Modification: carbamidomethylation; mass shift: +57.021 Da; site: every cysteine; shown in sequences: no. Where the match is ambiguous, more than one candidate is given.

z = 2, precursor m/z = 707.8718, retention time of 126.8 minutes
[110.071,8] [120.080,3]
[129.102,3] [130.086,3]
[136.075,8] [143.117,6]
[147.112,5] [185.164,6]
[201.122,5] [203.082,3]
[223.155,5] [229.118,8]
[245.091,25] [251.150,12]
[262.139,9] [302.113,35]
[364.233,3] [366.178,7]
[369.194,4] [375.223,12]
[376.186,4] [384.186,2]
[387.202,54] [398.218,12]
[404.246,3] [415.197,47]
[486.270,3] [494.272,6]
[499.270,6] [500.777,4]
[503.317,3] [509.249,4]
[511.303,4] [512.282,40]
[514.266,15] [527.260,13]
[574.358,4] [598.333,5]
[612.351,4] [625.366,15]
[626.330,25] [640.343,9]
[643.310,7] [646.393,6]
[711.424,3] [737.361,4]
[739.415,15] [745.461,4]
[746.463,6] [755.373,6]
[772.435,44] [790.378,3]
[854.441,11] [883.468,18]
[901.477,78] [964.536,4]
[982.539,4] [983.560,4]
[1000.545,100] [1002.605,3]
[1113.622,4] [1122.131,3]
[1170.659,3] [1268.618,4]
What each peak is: 147.112 y1, 262.139 y2, 375.223 y3, 512.282 y4, 625.366 y5, 772.435 y6, 901.477 y7, 1000.545 y8, 500.777 y8++, 1113.622 y9, 1170.659 y10, 245.091 b2, 302.113 b3, 415.197 b4, 514.266 b5, 643.310 b6, 790.378 b7, 1268.618 b11, 129.102 y1-H2O, 130.086 y1-NH3, 494.272 y4-H2O, 883.468 y7-H2O, 982.539 y8-H2O, 387.202 a4, 486.270 a5, 201.122 internal VE-CO, 223.155 internal LH-CO, 229.118 internal VE, 251.150 internal LH, 364.233 internal LHL, 366.178 internal HLD, 376.186 internal VEF, 398.218 internal FLH, 511.303 internal FLHL, 527.260 internal EFLH, 110.071 immonium H, 120.080 immonium F
Call: FN(-17.03)GIVEFLHLDK, 0.35 or FN(-17.03)GIVEFIHLDK, 0.35
Observed mass: 1413.729 Da

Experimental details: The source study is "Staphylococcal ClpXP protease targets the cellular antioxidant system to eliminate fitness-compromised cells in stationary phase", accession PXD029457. Species sampled: Staphylococcus aureus. 100 µg protein reduced (DTT), alkylated (iodoacetamide), trypsin digested, C18 cleaned; 500 ng on 50 cm PepMap C18 nanoLC, 155 min gradient; Orbitrap Fusion Lumos DDA, HCD, MS1 120k, MS2 30k. The sample was digested using trypsin. The experiment used Orbitrap Fusion Lumos as its mass spectrometer.